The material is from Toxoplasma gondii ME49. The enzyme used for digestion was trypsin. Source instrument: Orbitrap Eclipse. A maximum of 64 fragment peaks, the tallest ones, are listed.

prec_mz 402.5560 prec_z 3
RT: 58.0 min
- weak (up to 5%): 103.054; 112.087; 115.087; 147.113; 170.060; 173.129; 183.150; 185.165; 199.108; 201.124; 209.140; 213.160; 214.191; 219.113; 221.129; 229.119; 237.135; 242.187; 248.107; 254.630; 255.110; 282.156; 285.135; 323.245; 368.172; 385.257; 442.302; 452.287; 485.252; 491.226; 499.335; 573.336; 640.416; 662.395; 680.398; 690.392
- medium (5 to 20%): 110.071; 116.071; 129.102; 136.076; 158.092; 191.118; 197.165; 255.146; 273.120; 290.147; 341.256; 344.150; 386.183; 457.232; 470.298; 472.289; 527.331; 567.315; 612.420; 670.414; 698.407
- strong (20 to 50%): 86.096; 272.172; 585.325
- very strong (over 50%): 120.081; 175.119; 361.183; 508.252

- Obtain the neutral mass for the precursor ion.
  Multiplying (m/z − 1.00728) by 3 gives a neutral mass of 1204.646 Da.

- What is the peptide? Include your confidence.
  KLVEDLFADR (0.99)

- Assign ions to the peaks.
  [(86.096, "L/I immonium"), (112.087, "R-NH3 immonium"), (120.081, "F immonium"), (158.092, "y1-NH3"), (175.119, "y1"), (185.165, "int(LV-CO)"), (191.118, "int(FA-CO)"), (201.124, "int(VE-CO)"), (213.160, "int(LV)"), (214.191, "a2"), (219.113, "int(FA)"), (229.119, "int(VE)"), (242.187, "b2"), (254.630, "y4 2+"), (273.120, "y2-NH3"), (290.147, "y2"), (323.245, "b3-H2O"), (341.256, "b3"), (361.183, "y3"), (442.302, "a4"), (452.287, "b4-H2O"), (457.232, "int(LVED)"), (470.298, "b4"), (491.226, "y4-NH3"), (508.252, "y4"), (567.315, "b5-H2O"), (585.325, "b5"), (670.414, "a6"), (680.398, "b6-H2O"), (698.407, "b6")]
Probable co-eluting peptide: TFHVFTSIPR (3+, m/z 402.22): y2 272.172, y3 385.257, b3 386.183, y4 472.289, b4 485.252, y5 573.336